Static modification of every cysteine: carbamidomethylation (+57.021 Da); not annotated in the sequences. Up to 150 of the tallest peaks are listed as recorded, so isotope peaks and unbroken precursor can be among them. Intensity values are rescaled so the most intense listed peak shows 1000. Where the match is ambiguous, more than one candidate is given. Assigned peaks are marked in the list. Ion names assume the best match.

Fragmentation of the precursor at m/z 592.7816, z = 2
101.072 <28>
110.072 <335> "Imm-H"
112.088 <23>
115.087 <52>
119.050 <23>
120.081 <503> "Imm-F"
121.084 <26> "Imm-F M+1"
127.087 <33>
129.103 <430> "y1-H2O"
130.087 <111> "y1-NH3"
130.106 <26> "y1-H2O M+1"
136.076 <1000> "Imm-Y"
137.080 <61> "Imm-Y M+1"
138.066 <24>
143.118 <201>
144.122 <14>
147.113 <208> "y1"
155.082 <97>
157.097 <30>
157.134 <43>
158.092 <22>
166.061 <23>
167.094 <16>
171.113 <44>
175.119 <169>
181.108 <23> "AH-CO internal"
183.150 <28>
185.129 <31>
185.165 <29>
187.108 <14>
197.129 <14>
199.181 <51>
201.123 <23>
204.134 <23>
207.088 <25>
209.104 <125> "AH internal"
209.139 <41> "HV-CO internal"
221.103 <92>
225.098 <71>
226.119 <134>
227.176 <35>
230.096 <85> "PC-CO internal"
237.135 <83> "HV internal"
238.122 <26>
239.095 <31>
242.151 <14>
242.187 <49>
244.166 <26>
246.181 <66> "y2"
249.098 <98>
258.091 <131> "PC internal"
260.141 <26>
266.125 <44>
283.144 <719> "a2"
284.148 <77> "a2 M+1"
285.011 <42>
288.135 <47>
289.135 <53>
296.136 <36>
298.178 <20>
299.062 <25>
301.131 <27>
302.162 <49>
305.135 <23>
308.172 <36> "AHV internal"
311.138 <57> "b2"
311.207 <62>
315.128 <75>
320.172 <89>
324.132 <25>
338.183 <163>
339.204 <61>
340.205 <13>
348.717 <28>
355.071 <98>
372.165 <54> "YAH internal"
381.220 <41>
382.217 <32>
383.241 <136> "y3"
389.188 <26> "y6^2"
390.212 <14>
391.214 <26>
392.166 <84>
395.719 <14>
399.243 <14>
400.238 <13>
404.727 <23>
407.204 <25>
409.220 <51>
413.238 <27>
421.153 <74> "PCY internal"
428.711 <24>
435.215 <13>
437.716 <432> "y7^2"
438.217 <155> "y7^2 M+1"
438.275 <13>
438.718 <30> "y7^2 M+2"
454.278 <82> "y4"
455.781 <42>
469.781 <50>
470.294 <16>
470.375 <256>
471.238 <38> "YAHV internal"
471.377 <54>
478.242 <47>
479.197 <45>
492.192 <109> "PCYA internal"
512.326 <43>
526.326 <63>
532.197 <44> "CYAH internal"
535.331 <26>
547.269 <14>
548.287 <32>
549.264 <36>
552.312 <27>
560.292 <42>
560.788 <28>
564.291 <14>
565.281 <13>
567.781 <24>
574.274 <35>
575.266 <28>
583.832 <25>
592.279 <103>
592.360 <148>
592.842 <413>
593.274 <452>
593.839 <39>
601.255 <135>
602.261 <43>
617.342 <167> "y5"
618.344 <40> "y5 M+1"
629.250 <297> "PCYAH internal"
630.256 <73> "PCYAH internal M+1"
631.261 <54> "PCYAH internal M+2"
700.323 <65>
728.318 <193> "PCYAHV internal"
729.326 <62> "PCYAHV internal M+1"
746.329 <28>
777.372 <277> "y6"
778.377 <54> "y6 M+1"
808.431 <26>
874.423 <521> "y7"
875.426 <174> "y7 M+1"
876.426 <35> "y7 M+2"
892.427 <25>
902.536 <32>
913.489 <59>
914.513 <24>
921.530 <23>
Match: YFPCYAHVK - 99%
Calculated mass: 1183.5485 Da
Precursor mass error: +0.2 ppm
Matched intensity: 56%
Cleavages seen: 7 of 8
From protein: Electrogenic aspartate/glutamate antiporter SLC25A13, mitochondrial (SLC25A13, Q9UJS0)

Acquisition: In terms of species, the sample is from Homo sapiens. Sample conditions: material: liver tissue; method: LC-MS/MS, Q Exactive HF. Fragmentation technique: HCD.